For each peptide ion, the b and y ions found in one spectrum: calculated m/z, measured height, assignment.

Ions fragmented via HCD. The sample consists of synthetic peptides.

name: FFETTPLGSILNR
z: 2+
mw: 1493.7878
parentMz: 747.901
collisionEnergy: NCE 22
| mz | relative abundance | Ion |
| :-: | :-: | :-: |
| 175.119 | 1 | y1 |
| 289.162 | 3 | y2 |
| 295.144 | 15 | b2 |
| 402.246 | 3 | y3 |
| 424.187 | 11 | b3 |
| 435.264 | 4 | y8 2+ |
| 485.788 | 2 | y9 2+ |
| 515.330 | 2 | y4 |
| 525.234 | 8 | b4 |
| 600.833 | 6 | y11 2+ |
| 602.362 | 3 | y5 |
| 626.282 | 17 | b5 |
| 659.383 | 8 | y6 |
| 674.367 | 3 | y12 2+ |
| 772.468 | 2 | y7 |
| 836.419 | 2 | b7 |
| 869.520 | 100 | y8 |
| 893.440 | 1 | b8 |
| 970.568 | 16 | y9 |
| 980.472 | 1 | b9 |
| 1071.616 | 17 | y10 |
| 1093.556 | 1 | b10 |
| 1200.658 | 14 | y11 |
| 1206.641 | 1 | b11 |
| 1320.683 | 1 | b12 |

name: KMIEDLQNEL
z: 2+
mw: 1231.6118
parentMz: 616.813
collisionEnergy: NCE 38
| mz | relative abundance | Ion |
| :-: | :-: | :-: |
| 132.102 | 36 | y1 |
| 260.143 | 10 | b2 |
| 261.145 | 4 | y2 |
| 309.152 | 4 | b5 2+ |
| 373.227 | 34 | b3 |
| 375.187 | 8 | y3 |
| 502.269 | 22 | b4 |
| 616.330 | 6 | y5 |
| 617.296 | 100 | b5 |
| 730.380 | 47 | b6 |
| 858.439 | 26 | b7 |
| 972.482 | 14 | b8 |
| 973.484 | 6 | y8 |
| 1101.525 | 3 | b9 |

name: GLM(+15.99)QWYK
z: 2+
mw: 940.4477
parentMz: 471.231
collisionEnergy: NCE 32
| mz | relative abundance | Ion |
| :-: | :-: | :-: |
| 147.113 | 55 | y1 |
| 171.113 | 53 | b2 |
| 310.176 | 58 | y2 |
| 318.148 | 15 | b3 |
| 386.178 | 14 | y5 2+ |
| 442.720 | 9 | y6 2+ |
| 446.207 | 3 | b4 |
| 496.255 | 45 | y3 |
| 624.314 | 31 | y4 |
| 632.286 | 3 | b5 |
| 771.349 | 100 | y5 |
| 795.349 | 1 | b6 |

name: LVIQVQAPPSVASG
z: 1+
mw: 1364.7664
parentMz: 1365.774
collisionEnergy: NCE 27
| mz | relative abundance | Ion |
| :-: | :-: | :-: |
| 213.160 | 1 | b2 |
| 326.244 | 1 | b3 |
| 454.302 | 3 | b4 |
| 517.262 | 1 | y6 |
| 553.371 | 4 | b5 |
| 614.314 | 100 | y7 |
| 681.429 | 3 | b6 |
| 685.352 | 13 | y8 |
| 752.466 | 20 | b7 |
| 813.410 | 3 | y9 |
| 849.519 | 2 | b8 |
| 912.479 | 1 | y10 |
| 946.572 | 1 | b9 |
| 1033.604 | 1 | b10 |
| 1040.537 | 1 | y11 |
| 1132.672 | 3 | b11 |
| 1153.621 | 1 | y12 |
| 1203.710 | 2 | b12 |
| 1290.742 | 1 | b13 |

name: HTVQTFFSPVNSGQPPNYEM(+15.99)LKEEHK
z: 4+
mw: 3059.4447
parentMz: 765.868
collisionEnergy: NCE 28
| mz | relative abundance | Ion |
| :-: | :-: | :-: |
| 147.113 | 3 | y1 |
| 239.114 | 2 | b2 |
| 284.172 | 1 | y2 |
| 357.682 | 2 | b6 2+ |
| 413.214 | 2 | y3 |
| 431.216 | 2 | b7 2+ |
| 466.241 | 6 | b4 |
| 474.732 | 3 | b8 2+ |
| 510.913 | 4 | y12 3+ |
| 523.259 | 1 | b9 2+ |
| 542.257 | 1 | y4 |
| 567.289 | 6 | b5 |
| 673.330 | 5 | b12 2+ |
| 705.005 | 9 | y18 3+ |
| 714.357 | 11 | b6 |
| 717.340 | 4 | y11 2+ |
| 765.867 | 100 | y12 2+ |
| 765.870 | 100 | b14 2+ |
| 858.406 | 5 | y14 2+ |
| 861.425 | 9 | b7 |
| 901.923 | 5 | y15 2+ |
| 948.457 | 14 | b8 |
| 958.944 | 11 | y16 2+ |
| 1008.478 | 3 | y17 2+ |
| 1057.005 | 5 | y18 2+ |
| 1100.521 | 3 | y19 2+ |
| 1144.579 | 4 | b10 |
| 1530.726 | 4 | y12 |
| 1530.734 | 4 | b14 |

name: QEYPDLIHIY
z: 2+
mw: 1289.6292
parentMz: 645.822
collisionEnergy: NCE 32
| mz | relative abundance | Ion |
| :-: | :-: | :-: |
| 182.081 | 10 | y1 |
| 258.108 | 76 | b2 |
| 295.165 | 23 | y2 |
| 421.172 | 33 | b3 |
| 432.224 | 100 | y3 |
| 435.740 | 98 | y7 2+ |
| 498.743 | 3 | b8 2+ |
| 517.271 | 11 | y8 2+ |
| 545.308 | 14 | y4 |
| 555.285 | 5 | b9 2+ |
| 633.251 | 1 | b5 |
| 658.392 | 17 | y5 |
| 746.336 | 2 | b6 |
| 773.419 | 21 | y6 |
| 859.420 | 3 | b7 |
| 870.472 | 70 | y7 |
| 996.479 | 1 | b8 |
| 1033.535 | 21 | y8 |
| 1162.578 | 2 | y9 |

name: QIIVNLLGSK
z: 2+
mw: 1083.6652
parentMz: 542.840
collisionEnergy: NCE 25
| mz | relative abundance | Ion |
| :-: | :-: | :-: |
| 147.113 | 4 | y1 |
| 234.145 | 5 | y2 |
| 242.150 | 37 | b2 |
| 291.166 | 30 | y3 |
| 316.192 | 1 | y6 2+ |
| 355.234 | 9 | b3 |
| 365.727 | 10 | y7 2+ |
| 404.250 | 19 | y4 |
| 422.269 | 29 | y8 2+ |
| 454.302 | 2 | b4 |
| 478.811 | 1 | y9 2+ |
| 517.334 | 19 | y5 |
| 568.345 | 1 | b5 |
| 631.377 | 100 | y6 |
| 681.429 | 1 | b6 |
| 730.446 | 93 | y7 |
| 794.513 | 1 | b7 |
| 843.530 | 97 | y8 |
| 851.535 | 1 | b8 |
| 938.567 | 1 | b9 |
| 956.614 | 3 | y9 |

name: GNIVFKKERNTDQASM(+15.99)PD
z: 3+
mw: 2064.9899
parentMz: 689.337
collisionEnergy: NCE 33
| mz | relative abundance | Ion |
| :-: | :-: | :-: |
| 134.045 | 1 | y1 |
| 172.072 | 13 | b2 |
| 231.098 | 100 | y2 |
| 285.156 | 23 | b3 |
| 378.133 | 3 | y3 |
| 384.224 | 7 | b4 |
| 531.293 | 1 | b5 |
| 701.875 | 7 | b12 2+ |
| 765.905 | 7 | b13 2+ |
| 801.423 | 11 | b14 2+ |
| 844.939 | 13 | b15 2+ |
| 918.457 | 12 | b16 2+ |
| 1402.744 | 1 | b12 |

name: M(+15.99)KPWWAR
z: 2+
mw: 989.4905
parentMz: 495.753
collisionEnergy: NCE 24
| mz | relative abundance | Ion |
| :-: | :-: | :-: |
| 175.119 | 2 | y1 |
| 246.156 | 2 | y2 |
| 276.138 | 30 | b2 |
| 358.187 | 5 | y5 2+ |
| 373.190 | 1 | b3 |
| 422.235 | 1 | y6 2+ |
| 432.235 | 3 | y3 |
| 559.270 | 1 | b4 |
| 618.315 | 3 | y4 |
| 715.367 | 100 | y5 |
| 745.349 | 1 | b5 |
| 816.386 | 1 | b6 |
| 843.462 | 1 | y6 |

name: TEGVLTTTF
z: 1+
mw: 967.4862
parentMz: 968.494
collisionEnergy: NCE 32
| mz | relative abundance | Ion |
| :-: | :-: | :-: |
| 166.086 | 9 | y1 |
| 231.098 | 45 | b2 |
| 267.134 | 34 | y2 |
| 288.119 | 100 | b3 |
| 368.182 | 6 | y3 |
| 387.187 | 62 | b4 |
| 469.229 | 4 | y4 |
| 500.271 | 18 | b5 |
| 601.319 | 5 | b6 |
| 702.367 | 4 | b7 |

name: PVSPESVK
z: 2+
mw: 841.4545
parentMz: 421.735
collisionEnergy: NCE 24
| mz | relative abundance | Ion |
| :-: | :-: | :-: |
| 147.113 | 15 | y1 |
| 197.128 | 37 | b2 |
| 284.160 | 10 | b3 |
| 333.213 | 4 | y3 |
| 510.256 | 3 | b5 |
| 559.309 | 15 | y5 |
| 646.341 | 100 | y6 |
| 745.409 | 30 | y7 |

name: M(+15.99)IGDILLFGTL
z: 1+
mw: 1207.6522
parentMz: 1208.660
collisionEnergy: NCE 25
| mz | relative abundance | Ion |
| :-: | :-: | :-: |
| 261.127 | 10 | b2 |
| 433.175 | 35 | b4 |
| 546.259 | 65 | b5 |
| 550.324 | 10 | y5 |
| 659.343 | 100 | b6 |
| 663.408 | 24 | y6 |
| 772.427 | 85 | b7 |
| 919.496 | 87 | b8 |
| 976.517 | 15 | b9 |
| 1077.565 | 71 | b10 |

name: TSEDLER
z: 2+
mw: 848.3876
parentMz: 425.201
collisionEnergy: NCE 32
| mz | relative abundance | Ion |
| :-: | :-: | :-: |
| 175.119 | 36 | y1 |
| 189.087 | 38 | b2 |
| 304.162 | 17 | y2 |
| 318.130 | 1 | b3 |
| 374.677 | 1 | y6 2+ |
| 417.246 | 53 | y3 |
| 433.157 | 2 | b4 |
| 532.273 | 100 | y4 |
| 661.315 | 96 | y5 |
| 748.347 | 78 | y6 |

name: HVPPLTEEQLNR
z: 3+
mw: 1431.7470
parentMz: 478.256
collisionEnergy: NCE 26
| mz | relative abundance | Ion |
| :-: | :-: | :-: |
| 167.597 | 1 | b3 2+ |
| 175.119 | 15 | y1 |
| 216.124 | 15 | b4 2+ |
| 237.135 | 31 | b2 |
| 265.656 | 5 | y4 2+ |
| 272.666 | 2 | b5 2+ |
| 289.162 | 49 | y2 |
| 323.190 | 11 | b6 2+ |
| 330.177 | 2 | y5 2+ |
| 334.187 | 25 | b3 |
| 387.711 | 3 | b7 2+ |
| 394.698 | 2 | y6 2+ |
| 402.246 | 69 | y3 |
| 431.240 | 17 | b4 |
| 445.222 | 9 | y7 2+ |
| 452.232 | 4 | b8 2+ |
| 516.261 | 1 | b9 2+ |
| 530.305 | 85 | y4 |
| 544.324 | 76 | b5 |
| 550.291 | 1 | y9 2+ |
| 598.817 | 7 | y10 2+ |
| 645.372 | 25 | b6 |
| 659.347 | 100 | y5 |
| 774.414 | 27 | b7 |
| 788.390 | 63 | y6 |
| 889.437 | 39 | y7 |
| 903.457 | 6 | b8 |
| 1002.521 | 2 | y8 |
| 1031.516 | 8 | b9 |